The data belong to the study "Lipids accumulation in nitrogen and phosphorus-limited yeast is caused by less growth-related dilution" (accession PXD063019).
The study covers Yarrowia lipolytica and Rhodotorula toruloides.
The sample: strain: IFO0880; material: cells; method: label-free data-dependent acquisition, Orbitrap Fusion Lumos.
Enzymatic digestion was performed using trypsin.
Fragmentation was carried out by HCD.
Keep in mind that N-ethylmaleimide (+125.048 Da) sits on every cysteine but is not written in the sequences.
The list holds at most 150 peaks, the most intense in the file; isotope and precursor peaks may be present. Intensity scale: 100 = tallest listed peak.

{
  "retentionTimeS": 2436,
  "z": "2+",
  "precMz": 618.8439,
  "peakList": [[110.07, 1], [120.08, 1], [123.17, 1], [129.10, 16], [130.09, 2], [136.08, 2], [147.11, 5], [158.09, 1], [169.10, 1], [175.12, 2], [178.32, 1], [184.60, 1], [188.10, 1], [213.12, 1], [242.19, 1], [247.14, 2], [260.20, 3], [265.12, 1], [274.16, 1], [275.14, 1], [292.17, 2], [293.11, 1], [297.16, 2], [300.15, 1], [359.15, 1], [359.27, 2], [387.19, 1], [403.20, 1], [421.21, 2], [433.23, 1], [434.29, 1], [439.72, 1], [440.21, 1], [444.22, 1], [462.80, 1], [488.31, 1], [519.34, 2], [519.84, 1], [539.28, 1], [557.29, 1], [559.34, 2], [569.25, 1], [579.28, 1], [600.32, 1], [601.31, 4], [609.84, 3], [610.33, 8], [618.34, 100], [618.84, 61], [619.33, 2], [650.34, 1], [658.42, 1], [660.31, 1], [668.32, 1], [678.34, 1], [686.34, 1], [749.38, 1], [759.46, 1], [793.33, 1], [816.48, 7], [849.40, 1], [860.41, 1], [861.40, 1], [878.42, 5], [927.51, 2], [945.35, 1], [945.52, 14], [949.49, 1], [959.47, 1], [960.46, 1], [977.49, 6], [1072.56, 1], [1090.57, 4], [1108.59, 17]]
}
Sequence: KYEGTVAEVLK
P(correct): 99%
PTMs: none
Molecular formula: C56H93N13O18
Monoisotopic mass: 1235.6762 Da
Intensity explained: 58%
Bond coverage: 10 of 10
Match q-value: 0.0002
Species: Rhodotorula toruloides
Neutral mass: 1235.673 Da
Order not fixed by the main ion series: none
Ions assigned: 147.11: y1, 260.20: y2, 359.27: y3, 488.31: y4, 559.34: y5, 658.42: y6, 759.46: y7, 816.48: y8, 945.52: y9, 1108.59: y10, 292.17: b2, 421.21: b3, 579.28: b5, 678.34: b6, 749.38: b7, 878.42: b8, 439.72: b8++, 977.49: b9, 1090.57: b10, 129.10: y1-H2O, 130.09: y1-NH3, 242.19: y2-H2O, 927.51: y9-H2O, 274.16: b2-H2O, 275.14: b2-NH3, 403.20: b3-H2O, 860.41: b8-H2O, 861.40: b8-NH3, 959.47: b9-H2O, 960.46: b9-NH3, 1072.56: b10-H2O, 609.84: parent-H2O++, 610.33: parent-NH3++, 618.84: parent++, 265.12: int YE-CO, 293.11: int YE, 300.15: int VAE, 387.19: int EGTV, 136.08: imm. Y, 440.21: b8++ M+1